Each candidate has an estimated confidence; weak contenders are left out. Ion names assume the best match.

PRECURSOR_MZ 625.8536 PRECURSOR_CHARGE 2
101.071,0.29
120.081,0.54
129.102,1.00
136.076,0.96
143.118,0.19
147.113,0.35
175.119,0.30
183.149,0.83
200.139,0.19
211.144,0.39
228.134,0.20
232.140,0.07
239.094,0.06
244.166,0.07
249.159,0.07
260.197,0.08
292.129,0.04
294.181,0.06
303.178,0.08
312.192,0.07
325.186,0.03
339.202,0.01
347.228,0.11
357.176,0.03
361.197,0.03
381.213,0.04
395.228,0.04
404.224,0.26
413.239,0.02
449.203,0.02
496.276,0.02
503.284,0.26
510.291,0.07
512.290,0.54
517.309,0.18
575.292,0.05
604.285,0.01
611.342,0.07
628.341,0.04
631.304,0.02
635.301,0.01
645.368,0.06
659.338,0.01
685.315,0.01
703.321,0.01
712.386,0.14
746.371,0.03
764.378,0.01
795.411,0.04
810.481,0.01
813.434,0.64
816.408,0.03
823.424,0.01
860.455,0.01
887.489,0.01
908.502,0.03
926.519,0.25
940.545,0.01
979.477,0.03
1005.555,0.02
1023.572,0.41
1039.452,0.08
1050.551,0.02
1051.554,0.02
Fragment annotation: [(147.113, "y1"), (260.197, "y2"), (347.228, "y3"), (510.291, "y4"), (611.342, "y5"), (712.386, "y6"), (813.434, "y7"), (926.519, "y8"), (1023.572, "y9"), (512.290, "y9(2+)"), (228.134, "b3"), (325.186, "b4"), (129.102, "y1-H2O"), (908.502, "y8-H2O"), (1005.555, "y9-H2O"), (503.284, "y9-H2O(2+)"), (101.071, "a2"), (200.139, "a3"), (183.149, "int(PL-CO)"), (211.144, "int(PL)"), (294.181, "int(PLT-H2O)"), (312.192, "int(PLT)"), (413.239, "int(PLTT)"), (136.076, "Y immonium")]
Candidate peptides: {"AGVPLTTTYSLK": "99%"}
Modified residues: none | Formula: C57H95N13O18 | Theoretical neutral mass: 1249.6918 Da | Share of listed intensity explained: 73% | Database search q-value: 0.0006 | Precursor neutral mass: 1249.693 Da | Residues the ladder does not order: A1-V3
Probably co-isolated: SKAEAESLYQSKYEELQITAGR (4+), giving y1 175.119, y2 232.140, y3 303.178, y4 404.224, y5 517.309, y6 645.368, b7 703.321, b8 816.408, y8 887.489, b9 979.477

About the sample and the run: For digestion, trypsin was used. For these measurements the instrument was Q Exactive HF.